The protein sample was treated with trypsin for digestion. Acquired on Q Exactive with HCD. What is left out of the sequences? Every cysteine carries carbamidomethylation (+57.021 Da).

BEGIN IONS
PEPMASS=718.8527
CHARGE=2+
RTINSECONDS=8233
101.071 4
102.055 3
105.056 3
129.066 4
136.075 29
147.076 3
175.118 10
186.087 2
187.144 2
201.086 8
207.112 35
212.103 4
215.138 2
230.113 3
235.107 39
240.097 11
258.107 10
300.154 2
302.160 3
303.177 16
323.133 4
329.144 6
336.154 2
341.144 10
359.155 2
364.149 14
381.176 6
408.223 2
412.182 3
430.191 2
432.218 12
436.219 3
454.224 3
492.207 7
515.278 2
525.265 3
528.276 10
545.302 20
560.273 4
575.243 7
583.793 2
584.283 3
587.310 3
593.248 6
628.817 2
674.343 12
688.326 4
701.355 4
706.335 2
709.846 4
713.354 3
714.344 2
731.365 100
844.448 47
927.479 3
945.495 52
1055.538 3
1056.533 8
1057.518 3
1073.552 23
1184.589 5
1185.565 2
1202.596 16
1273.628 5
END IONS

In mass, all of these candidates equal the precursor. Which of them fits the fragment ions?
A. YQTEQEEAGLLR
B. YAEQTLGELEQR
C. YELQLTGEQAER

B = YAEQTLGELEQR.

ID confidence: 99%
Fragment annotation:
175.118: y1+
303.177: y2+
432.218: y3+
545.302: y4+
674.343: y5+
731.365: y6+
844.448: y7+
945.495: y8+
1073.552: y9+
1202.596: y10+
1273.628: y11+
235.107: b2+
364.149: b3+
492.207: b4+
593.248: b5+
706.335: b6+
528.276: y4-NH3+
713.354: y6-H2O+
714.344: y6-NH3+
927.479: y8-H2O+
1055.538: y9-H2O+
1056.533: y9-NH3+
1184.589: y10-H2O+
1185.565: y10-NH3+
575.243: b5-H2O+
688.326: b6-H2O+
207.112: a2+
336.154: a3+
709.846: p-H2O++
187.144: internal TL-CO
201.086: internal AE
212.103: internal QT-H2O
215.138: internal TL
230.113: internal QT
240.097: internal EQ-H2O
258.107: internal EQ
300.154: internal LGE
329.144: internal AEQ
341.144: internal EQT-H2O
359.155: internal EQT
430.191: internal AEQT
101.071: immonium Q
102.055: immonium E
136.075: immonium Y